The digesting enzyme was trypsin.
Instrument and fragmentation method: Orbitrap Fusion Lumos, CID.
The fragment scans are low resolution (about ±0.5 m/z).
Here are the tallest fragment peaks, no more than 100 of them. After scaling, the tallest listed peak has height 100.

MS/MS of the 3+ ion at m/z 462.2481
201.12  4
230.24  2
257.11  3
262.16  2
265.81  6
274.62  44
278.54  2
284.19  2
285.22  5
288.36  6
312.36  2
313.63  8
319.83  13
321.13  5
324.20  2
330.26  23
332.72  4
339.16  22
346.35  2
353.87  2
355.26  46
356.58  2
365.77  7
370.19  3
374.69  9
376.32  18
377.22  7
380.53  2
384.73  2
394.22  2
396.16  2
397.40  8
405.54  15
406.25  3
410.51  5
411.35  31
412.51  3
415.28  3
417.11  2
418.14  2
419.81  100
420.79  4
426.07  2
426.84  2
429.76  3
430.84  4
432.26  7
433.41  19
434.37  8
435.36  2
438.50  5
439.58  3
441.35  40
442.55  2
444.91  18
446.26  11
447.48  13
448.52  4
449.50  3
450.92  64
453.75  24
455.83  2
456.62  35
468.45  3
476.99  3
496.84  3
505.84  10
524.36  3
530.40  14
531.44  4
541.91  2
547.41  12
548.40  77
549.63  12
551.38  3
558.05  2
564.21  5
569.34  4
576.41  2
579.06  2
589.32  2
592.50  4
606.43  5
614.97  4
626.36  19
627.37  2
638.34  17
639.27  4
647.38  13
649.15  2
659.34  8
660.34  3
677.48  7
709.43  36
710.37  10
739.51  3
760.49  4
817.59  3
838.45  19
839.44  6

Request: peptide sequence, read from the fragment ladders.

Neutral mass 1383.722 Da (precursor m/z 462.2481, 3+).

From a start of water plus a proton (19.018), the y ions read from the C-terminal end:
y1 376.32: +357.30 = K(+229.16)
y2 433.41: +57.09 = G
y3 547.41: +114.00 = N
MH+ minus the last y ion: 837.32 = a stretch of undetermined residues

b-ion series, N-terminus onward, starting at 1.007 (a proton):
b2 524.36: +523.35 = a gap, perhaps F + F, or F + M(+15.99), or M + Y, or M(+15.99) + M(+15.99), after taking off the terminal +229.16
b3 638.34: +113.98 = N
b4 709.43: +71.09 = A
b5 838.45: +129.02 = E
The last b ion falls 528.27 short of MH+ minus water, which corresponds to a stretch of undetermined residues

So far the sequence reads <523.35>NAENGK(+229.16), with masses in place of the unread parts.

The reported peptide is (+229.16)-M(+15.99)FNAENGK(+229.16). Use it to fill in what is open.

523.35 = (+229.16)-M(+15.99)F (calculated 523.267)
Its calculated mass is 1383.722 Da, and the precursor gives 1383.722.

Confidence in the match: firm
Identified fragments:
  319.83 b3^2
  339.16 y4^2
  355.26 b4^2
  374.69 y5^2
  376.32 y1
  419.81 b5^2
  433.41 y2
  434.37 y2 13C
  456.62 precursor-18^3
  524.36 b2
  530.40 y3-17
  531.44 y3-17 13C
  547.41 y3
  638.34 b3
  639.27 b3 13C
  709.43 b4
  710.37 b4 13C
  838.45 b5
  839.44 b5 13C